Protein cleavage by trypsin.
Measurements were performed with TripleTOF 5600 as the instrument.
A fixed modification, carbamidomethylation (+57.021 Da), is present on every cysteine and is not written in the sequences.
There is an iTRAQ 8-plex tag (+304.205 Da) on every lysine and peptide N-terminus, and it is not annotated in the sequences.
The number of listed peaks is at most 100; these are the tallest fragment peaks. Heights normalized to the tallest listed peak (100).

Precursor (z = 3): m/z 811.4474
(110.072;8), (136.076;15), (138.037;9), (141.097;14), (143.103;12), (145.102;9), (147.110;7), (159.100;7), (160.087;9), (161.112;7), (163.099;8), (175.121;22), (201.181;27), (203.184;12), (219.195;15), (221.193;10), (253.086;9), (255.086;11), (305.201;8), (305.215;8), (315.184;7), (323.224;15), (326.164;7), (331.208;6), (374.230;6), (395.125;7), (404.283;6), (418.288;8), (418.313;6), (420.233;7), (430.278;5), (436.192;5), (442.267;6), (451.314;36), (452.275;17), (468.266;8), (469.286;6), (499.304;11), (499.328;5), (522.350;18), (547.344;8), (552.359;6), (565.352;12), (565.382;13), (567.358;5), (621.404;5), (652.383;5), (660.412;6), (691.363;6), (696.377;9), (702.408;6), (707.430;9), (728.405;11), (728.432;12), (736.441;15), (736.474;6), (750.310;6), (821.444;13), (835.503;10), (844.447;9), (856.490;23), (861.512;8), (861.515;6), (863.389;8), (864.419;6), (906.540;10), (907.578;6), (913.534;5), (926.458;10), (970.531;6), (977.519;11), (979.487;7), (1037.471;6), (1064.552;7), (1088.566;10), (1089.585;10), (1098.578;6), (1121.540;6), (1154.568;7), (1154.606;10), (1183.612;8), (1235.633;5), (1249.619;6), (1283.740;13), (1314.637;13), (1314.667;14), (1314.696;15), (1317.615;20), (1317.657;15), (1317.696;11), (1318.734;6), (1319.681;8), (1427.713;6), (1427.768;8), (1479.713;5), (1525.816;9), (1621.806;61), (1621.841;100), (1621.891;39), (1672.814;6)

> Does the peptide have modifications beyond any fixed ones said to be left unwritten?
No.

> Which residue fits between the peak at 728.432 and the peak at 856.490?
For a gap of 128.058, the match is glutamine (Q), with residue mass 128.059.

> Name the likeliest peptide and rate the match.
FLYQGGQTDIVAVDVAK
Certainty: almost certain

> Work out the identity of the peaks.
y1	451.314
b4	856.490
y2	522.350
b1	452.275
y4	736.441
imm. Y	136.076
b9	1314.667
b2	565.352
b3	728.432
y6	906.540
y5	835.503
y14-NH3++	844.447
b2-H2O	547.344
b10	1427.768
b6	970.531
b7	1098.578

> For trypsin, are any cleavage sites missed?
No, none.

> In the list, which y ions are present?
y1, y2, y4, y5 and y6.

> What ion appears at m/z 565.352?
m/z 565.352 is labelled b2, which refers to the first 2 residues (FL), charge 1+.

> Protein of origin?
Expansin-like A2 (Ahy_B03g067680, A0A445A7I7), residues 165 to 181.